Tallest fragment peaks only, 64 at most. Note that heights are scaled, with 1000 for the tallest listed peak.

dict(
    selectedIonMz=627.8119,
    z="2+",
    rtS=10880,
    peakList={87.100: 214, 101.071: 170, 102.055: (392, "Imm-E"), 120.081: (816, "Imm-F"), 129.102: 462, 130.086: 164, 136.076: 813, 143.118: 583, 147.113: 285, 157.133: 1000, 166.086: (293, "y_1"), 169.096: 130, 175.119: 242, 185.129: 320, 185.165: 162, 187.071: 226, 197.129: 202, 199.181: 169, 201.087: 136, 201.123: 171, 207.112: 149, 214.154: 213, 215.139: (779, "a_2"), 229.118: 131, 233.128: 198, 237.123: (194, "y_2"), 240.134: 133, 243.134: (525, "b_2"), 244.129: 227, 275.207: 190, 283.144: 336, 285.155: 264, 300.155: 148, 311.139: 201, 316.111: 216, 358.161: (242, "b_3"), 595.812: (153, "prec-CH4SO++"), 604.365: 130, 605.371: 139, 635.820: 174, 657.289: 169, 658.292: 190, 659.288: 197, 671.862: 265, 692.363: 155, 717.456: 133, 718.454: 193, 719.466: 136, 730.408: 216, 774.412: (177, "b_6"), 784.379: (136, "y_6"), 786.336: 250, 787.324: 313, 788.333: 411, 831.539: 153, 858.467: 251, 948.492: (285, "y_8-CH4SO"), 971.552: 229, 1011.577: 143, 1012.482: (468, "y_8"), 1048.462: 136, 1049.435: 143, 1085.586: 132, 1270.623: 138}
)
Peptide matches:
1. LEDIRFPM[Oxidation]AF (confidence 95%)
Modifications: oxidation on M8; Formula: C58H87N13O16S; Monoisotopic mass: 1253.6114 Da; Mass error: -1.8 ppm; Explained intensity: 27%; Backbone bonds with an ion: 6 of 9; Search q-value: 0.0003; Specificity: one end was not made by the enzyme

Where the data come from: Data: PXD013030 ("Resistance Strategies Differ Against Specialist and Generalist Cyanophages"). Proteolysis was carried out with trypsin. The fragmentation method was HCD, and the measurements were made on Q Exactive.